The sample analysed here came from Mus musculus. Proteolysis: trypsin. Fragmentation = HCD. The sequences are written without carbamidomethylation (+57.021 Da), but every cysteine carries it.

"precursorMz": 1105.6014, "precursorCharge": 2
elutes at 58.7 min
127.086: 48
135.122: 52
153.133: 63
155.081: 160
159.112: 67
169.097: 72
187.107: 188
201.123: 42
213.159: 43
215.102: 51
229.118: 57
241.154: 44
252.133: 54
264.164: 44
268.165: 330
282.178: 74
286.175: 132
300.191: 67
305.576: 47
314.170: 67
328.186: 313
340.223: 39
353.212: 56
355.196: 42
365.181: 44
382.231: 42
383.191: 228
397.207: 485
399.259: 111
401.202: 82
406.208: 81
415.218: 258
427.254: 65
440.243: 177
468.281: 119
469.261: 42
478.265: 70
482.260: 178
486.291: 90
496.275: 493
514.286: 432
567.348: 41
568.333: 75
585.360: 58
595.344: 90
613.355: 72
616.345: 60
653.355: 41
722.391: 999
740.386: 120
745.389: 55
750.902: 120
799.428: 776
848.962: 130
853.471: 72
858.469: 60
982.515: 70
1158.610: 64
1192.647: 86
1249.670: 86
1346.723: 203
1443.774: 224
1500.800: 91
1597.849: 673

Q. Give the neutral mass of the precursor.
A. Taking the proton mass 1.00728 off the m/z and then multiplying by 2 gives 2209.188 Da.

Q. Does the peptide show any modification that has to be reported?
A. Yes. Modification(s): a heavy SILAC label on K22.

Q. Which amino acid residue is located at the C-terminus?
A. K, that is, lysine.

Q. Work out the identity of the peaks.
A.
m/z 153.13: y_1 +K[Label:13C(6)]
m/z 282.18: y_2 +E
m/z 353.21: y_3 +A
m/z 440.24: y_4 +S
m/z 653.36: y_6 +NV
m/z 740.39: y_7 +S
m/z 853.47: y_8 +I
m/z 982.52: y_9 +E
m/z 1192.65: y_11 +PI
m/z 1249.67: y_12 +G
m/z 1346.72: y_13 +P
m/z 1443.77: y_14 +P
m/z 722.39: y_14(2+)
m/z 1500.80: y_15 +G
m/z 750.90: y_15(2+)
m/z 1597.85: y_16 +P
m/z 799.43: y_16(2+)
m/z 848.96: y_17(2+) +V
m/z 187.11: b_2 +VS
m/z 286.18: b_3 +V
m/z 399.26: b_4 +L
m/z 514.29: b_5 +D
m/z 613.36: b_6 +V
m/z 135.12: y_1-H2O
m/z 264.16: y_2-H2O
m/z 169.10: b_2-H2O
m/z 268.17: b_3-H2O
m/z 496.28: b_5-H2O
m/z 595.34: b_6-H2O
m/z 159.11: a_2
m/z 486.29: a_5
m/z 585.36: a_6
m/z 127.09: internal PG-CO
m/z 155.08: internal PG
m/z 201.12: internal IS
m/z 213.16: internal VL
m/z 215.10: internal DV
m/z 229.12: internal LD
m/z 252.13: internal PGP
m/z 300.19: internal SVL
m/z 328.19: internal VLD
m/z 397.21: internal GPIE
m/z 406.21: internal PGPPG
m/z 415.22: internal SVLD
m/z 427.25: internal VLDV

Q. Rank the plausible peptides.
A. VSVLDVPGPPGPIEISNVSAEK[Label:13C(6)]
Confidence: 99%

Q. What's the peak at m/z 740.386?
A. It is y_7 at m/z 740.386: the last 7 residues (SNVSAEK), charge 1+.